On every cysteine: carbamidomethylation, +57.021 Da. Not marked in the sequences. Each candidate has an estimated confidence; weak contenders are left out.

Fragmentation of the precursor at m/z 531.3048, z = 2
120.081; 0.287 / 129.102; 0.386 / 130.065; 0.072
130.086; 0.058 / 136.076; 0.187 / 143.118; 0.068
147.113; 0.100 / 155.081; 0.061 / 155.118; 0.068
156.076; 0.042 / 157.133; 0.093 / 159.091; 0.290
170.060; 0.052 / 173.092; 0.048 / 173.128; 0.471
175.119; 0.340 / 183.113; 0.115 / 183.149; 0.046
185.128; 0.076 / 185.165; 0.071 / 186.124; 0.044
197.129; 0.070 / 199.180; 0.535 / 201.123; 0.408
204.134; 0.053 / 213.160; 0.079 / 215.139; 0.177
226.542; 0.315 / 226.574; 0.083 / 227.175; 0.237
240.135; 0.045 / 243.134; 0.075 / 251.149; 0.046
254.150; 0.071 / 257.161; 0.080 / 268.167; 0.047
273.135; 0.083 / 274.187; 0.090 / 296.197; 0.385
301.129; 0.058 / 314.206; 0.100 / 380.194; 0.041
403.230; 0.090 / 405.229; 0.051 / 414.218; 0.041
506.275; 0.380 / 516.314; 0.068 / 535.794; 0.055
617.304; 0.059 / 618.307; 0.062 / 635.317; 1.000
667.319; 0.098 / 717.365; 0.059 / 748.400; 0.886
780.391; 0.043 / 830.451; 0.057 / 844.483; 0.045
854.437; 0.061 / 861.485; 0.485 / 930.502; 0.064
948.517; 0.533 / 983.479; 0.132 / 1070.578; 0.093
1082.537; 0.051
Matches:
  LSLIETMVR (very high)
Modified residues: none; Formula: C46H84N12O14S; Calculated monoisotopic mass: 1060.5951 Da; Precursor mass error: -0.0 ppm; Explained intensity: 62%; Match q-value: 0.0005; Protein's organism: Fervidobacterium pennivorans; Measured neutral mass: 1060.595 Da; Order not shown by the fragments: none
Fragment assignments:
120.081; 0.287 <?> / 129.102; 0.386 <?> / 130.065; 0.072 <?>
130.086; 0.058 <?> / 136.076; 0.187 <?> / 143.118; 0.068 <?>
147.113; 0.100 <?> / 155.081; 0.061 <?> / 155.118; 0.068 <?>
156.076; 0.042 <?> / 157.133; 0.093 <?> / 159.091; 0.290 <?>
170.060; 0.052 <?> / 173.092; 0.048 <?> / 173.128; 0.471 <a2+>
175.119; 0.340 <y1+> / 183.113; 0.115 <b2-H2O+> / 183.149; 0.046 <?>
185.128; 0.076 <?> / 185.165; 0.071 <?> / 186.124; 0.044 <?>
197.129; 0.070 <?> / 199.180; 0.535 <LI-CO internal> / 201.123; 0.408 <b2+>
204.134; 0.053 <?> / 213.160; 0.079 <?> / 215.139; 0.177 <IE-CO internal>
226.542; 0.315 <?> / 226.574; 0.083 <?> / 227.175; 0.237 <LI internal>
240.135; 0.045 <?> / 243.134; 0.075 <IE internal> / 251.149; 0.046 <?>
254.150; 0.071 <?> / 257.161; 0.080 <y2-NH3+> / 268.167; 0.047 <?>
273.135; 0.083 <?> / 274.187; 0.090 <y2+> / 296.197; 0.385 <b3-H2O+>
301.129; 0.058 <?> / 314.206; 0.100 <b3+> / 380.194; 0.041 <?>
403.230; 0.090 <?> / 405.229; 0.051 <y3+> / 414.218; 0.041 <?>
506.275; 0.380 <y4+> / 516.314; 0.068 <?> / 535.794; 0.055 <?>
617.304; 0.059 <y5-H2O+> / 618.307; 0.062 <?> / 635.317; 1.000 <y5+>
667.319; 0.098 <?> / 717.365; 0.059 <?> / 748.400; 0.886 <y6+>
780.391; 0.043 <?> / 830.451; 0.057 <?> / 844.483; 0.045 <?>
854.437; 0.061 <?> / 861.485; 0.485 <y7+> / 930.502; 0.064 <y8-H2O+>
948.517; 0.533 <y8+> / 983.479; 0.132 <?> / 1070.578; 0.093 <?>
1082.537; 0.051 <?>

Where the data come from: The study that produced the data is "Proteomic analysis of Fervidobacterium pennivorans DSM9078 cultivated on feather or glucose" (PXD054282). Sample species: Fervidobacterium pennivorans DSM 9078. The sample: strain: DSM 9078; genome: CP003260. Digested with trypsin. MS used: Orbitrap Exploris 480.